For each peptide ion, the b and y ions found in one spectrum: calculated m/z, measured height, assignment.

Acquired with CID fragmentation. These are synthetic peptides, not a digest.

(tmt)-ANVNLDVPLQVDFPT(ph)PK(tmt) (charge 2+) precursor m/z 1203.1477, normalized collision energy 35
mass=376.276;height=10 = y1
mass=415.250;height=5 = b2
mass=473.328;height=90 = y2
mass=514.319;height=6 = b3
mass=620.812;height=2 = y8++
mass=628.362;height=10 = b4
mass=654.343;height=9 = y3
mass=677.354;height=2 = y9++
mass=725.881;height=3 = y10++
mass=741.446;height=15 = b5
mass=751.395;height=13 = y4
mass=775.415;height=1 = y11++
mass=832.929;height=2 = y12++
mass=856.473;height=94 = b6
mass=889.471;height=2 = y13++
mass=898.464;height=21 = y5
mass=955.541;height=100 = b7
mass=996.026;height=3 = y15++
mass=1013.491;height=8 = y6
mass=1052.594;height=6 = b8
mass=1112.559;height=6 = y7
mass=1165.678;height=11 = b9
mass=1293.736;height=14 = b10
mass=1353.702;height=21 = y9
mass=1392.805;height=17 = b11
mass=1450.754;height=27 = y10
mass=1507.832;height=70 = b12
mass=1549.823;height=13 = y11
mass=1654.900;height=45 = b13
mass=1664.850;height=3 = y12
mass=1751.953;height=2 = b14
mass=1891.977;height=1 = y14
mass=1932.967;height=1 = b15

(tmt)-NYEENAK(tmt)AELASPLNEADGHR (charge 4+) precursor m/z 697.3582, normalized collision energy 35
mass=228.774;height=1 = y6+++
mass=336.833;height=1 = y9+++
mass=342.657;height=4 = y6++
mass=369.199;height=17 = y3
mass=399.678;height=8 = y7++
mass=456.220;height=1 = y8++
mass=484.226;height=12 = y4
mass=493.911;height=3 = y14+++
mass=504.746;height=35 = y9++
mass=507.276;height=2 = b2
mass=548.263;height=25 = y10++
mass=555.263;height=25 = y5
mass=583.781;height=4 = y11++
mass=612.997;height=2 = y15+++
mass=636.319;height=8 = b3
mass=636.676;height=6 = y16+++
mass=640.323;height=7 = y12++
mass=654.353;height=33 = b7++
mass=674.690;height=11 = y17+++
mass=684.306;height=20 = y6
mass=689.872;height=8 = b8++
mass=704.844;height=1 = y13++
mass=717.705;height=4 = y18+++
mass=740.363;height=5 = y14++
mass=754.393;height=70 = b9++
mass=760.719;height=3 = y19+++
mass=765.362;height=7 = b4
mass=798.349;height=31 = y7
mass=810.935;height=22 = b10++
mass=815.073;height=2 = y20+++
mass=846.454;height=61 = b11++
mass=871.438;height=15 = b20+++
mass=879.405;height=4 = b5
mass=889.970;height=100 = b12++
mass=911.433;height=8 = y8
mass=918.992;height=2 = y15++
mass=995.038;height=19 = b14++
mass=1008.486;height=30 = y9
mass=1011.532;height=2 = y17++
mass=1052.060;height=6 = b15++
mass=1095.518;height=12 = y10
mass=1116.581;height=2 = b16++
mass=1166.555;height=4 = y11
mass=1209.613;height=3 = b18++
mass=1238.124;height=5 = b19++

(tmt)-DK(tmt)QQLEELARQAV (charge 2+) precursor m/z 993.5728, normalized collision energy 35
mass=345.197;height=9 = b1
mass=473.283;height=4 = y4
mass=544.320;height=2 = y5
mass=600.853;height=7 = b6++
mass=657.404;height=14 = y6
mass=665.374;height=7 = b7++
mass=702.455;height=7 = b2
mass=721.916;height=7 = b8++
mass=757.435;height=11 = b9++
mass=786.447;height=12 = y7
mass=821.478;height=100 = y12++
mass=830.514;height=27 = b3
mass=835.486;height=12 = b10++
mass=899.515;height=16 = b11++
mass=915.489;height=20 = y8
mass=935.033;height=75 = b12++
mass=958.572;height=11 = b4
mass=1028.573;height=5 = y9
mass=1071.656;height=5 = b5
mass=1156.632;height=11 = y10
mass=1200.699;height=12 = b6
mass=1284.691;height=7 = y11
mass=1329.741;height=21 = b7
mass=1442.826;height=4 = b8
mass=1513.863;height=5 = b9
mass=1641.948;height=7 = y12

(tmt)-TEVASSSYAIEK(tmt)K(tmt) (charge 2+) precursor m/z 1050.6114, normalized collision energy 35
mass=331.218;height=6 = b1
mass=376.276;height=22 = y1
mass=460.260;height=56 = b2
mass=559.329;height=50 = b3
mass=630.366;height=66 = b4
mass=648.900;height=9 = y7++
mass=692.416;height=6 = y8++
mass=717.398;height=31 = b5
mass=733.534;height=97 = y2
mass=735.932;height=84 = y9++
mass=771.451;height=12 = y10++
mass=804.430;height=22 = b6
mass=820.985;height=19 = y11++
mass=862.576;height=100 = y3
mass=885.506;height=28 = y12++
mass=891.462;height=31 = b7
mass=975.660;height=47 = y4
mass=1054.525;height=12 = b8
mass=1125.562;height=59 = b9
mass=1209.761;height=31 = y6
mass=1238.647;height=47 = b10
mass=1296.793;height=38 = y7
mass=1367.689;height=50 = b11
mass=1383.825;height=38 = y8
mass=1470.857;height=56 = y9
mass=1541.894;height=50 = y10
mass=1640.962;height=28 = y11
mass=1724.947;height=25 = b12
mass=1770.005;height=9 = y12

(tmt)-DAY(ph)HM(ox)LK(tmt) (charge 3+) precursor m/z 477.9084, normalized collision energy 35
mass=318.701;height=14 = y3++
mass=345.197;height=10 = b1
mass=376.276;height=63 = y1
mass=387.231;height=6 = y4++
mass=398.665;height=100 = b4++
mass=416.234;height=2 = b2
mass=472.183;height=52 = b5++
mass=489.360;height=61 = y2
mass=508.746;height=1 = y5++
mass=528.725;height=27 = b6++
mass=544.264;height=13 = y6++
mass=636.395;height=23 = y3
mass=659.264;height=9 = b3
mass=796.323;height=20 = b4

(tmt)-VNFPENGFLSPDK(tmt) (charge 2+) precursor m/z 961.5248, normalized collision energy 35
mass=329.239;height=15 = b1
mass=376.276;height=100 = y1
mass=443.282;height=45 = b2
mass=491.303;height=6 = y2
mass=588.355;height=79 = y3
mass=590.350;height=60 = b3
mass=666.854;height=7 = y10++
mass=675.387;height=64 = y4
mass=687.403;height=3 = b4
mass=740.388;height=3 = y11++
mass=788.472;height=33 = y5
mass=797.409;height=1 = y12++
mass=816.445;height=28 = b5
mass=930.488;height=25 = b6
mass=935.540;height=11 = y6
mass=987.510;height=10 = b7
mass=992.561;height=24 = y7
mass=1106.604;height=33 = y8
mass=1134.578;height=31 = b8
mass=1235.647;height=5 = y9
mass=1247.662;height=42 = b9
mass=1332.700;height=96 = y10
mass=1334.694;height=50 = b10
mass=1431.747;height=1 = b11
mass=1479.768;height=15 = y11
mass=1546.774;height=60 = b12
mass=1593.811;height=23 = y12

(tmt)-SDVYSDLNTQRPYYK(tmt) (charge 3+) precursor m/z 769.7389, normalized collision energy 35
mass=317.202;height=2 = b1
mass=376.276;height=5 = y1
mass=432.229;height=17 = b2
mass=531.298;height=6 = b3
mass=539.339;height=4 = y2
mass=542.311;height=2 = y6++
mass=592.835;height=2 = y7++
mass=694.361;height=4 = b4
mass=702.402;height=2 = y3
mass=706.398;height=100 = y9++
mass=754.881;height=19 = b11++
mass=781.393;height=3 = b5
mass=799.455;height=27 = y4
mass=807.428;height=5 = y11++
mass=888.960;height=10 = y12++
mass=896.420;height=43 = b6
mass=938.494;height=33 = y13++
mass=966.470;height=5 = b14++
mass=996.007;height=5 = y14++
mass=1009.504;height=3 = b7
mass=1123.547;height=2 = b8
mass=1352.653;height=1 = b10

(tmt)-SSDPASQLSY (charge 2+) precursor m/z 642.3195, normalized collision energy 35
mass=269.113;height=54 = y2
mass=382.197;height=23 = y3
mass=510.256;height=23 = y4
mass=519.261;height=38 = b3
mass=597.288;height=38 = y5
mass=687.351;height=38 = b5
mass=765.378;height=31 = y7
mass=774.383;height=23 = b6
mass=902.442;height=85 = b7
mass=1015.526;height=100 = b8
mass=1102.558;height=15 = b9

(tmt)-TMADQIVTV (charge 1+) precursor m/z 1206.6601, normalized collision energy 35
mass=462.258;height=4 = b2
mass=533.295;height=5 = b3
mass=559.345;height=2 = y5
mass=648.322;height=57 = b4
mass=776.381;height=50 = b5
mass=889.465;height=83 = b6
mass=988.534;height=100 = b7
mass=1089.581;height=45 = b8

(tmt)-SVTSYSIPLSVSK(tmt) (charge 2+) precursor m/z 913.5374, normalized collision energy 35
mass=376.276;height=4 = y1
mass=430.276;height=3 = y6++
mass=463.308;height=7 = y2
mass=486.818;height=2 = y7++
mass=562.376;height=5 = y3
mass=649.408;height=11 = y4
mass=762.492;height=3 = y5
mass=859.545;height=100 = y6
mass=972.629;height=6 = y7
mass=1059.661;height=9 = y8
mass=1222.724;height=3 = y9
mass=1309.756;height=4 = y10
mass=1410.804;height=7 = y11
mass=1509.873;height=1 = y12

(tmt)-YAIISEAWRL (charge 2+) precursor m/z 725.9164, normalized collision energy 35
mass=393.234;height=42 = b1
mass=464.271;height=62 = b2
mass=474.282;height=8 = y3
mass=545.319;height=73 = y4
mass=577.355;height=73 = b3
mass=660.369;height=100 = b9++
mass=674.362;height=8 = y5
mass=690.439;height=96 = b4
mass=761.394;height=35 = y6
mass=777.471;height=19 = b5
mass=874.478;height=58 = y7
mass=906.513;height=62 = b6
mass=977.551;height=69 = b7
mass=987.562;height=42 = y8
mass=1058.599;height=65 = y9
mass=1163.630;height=12 = b8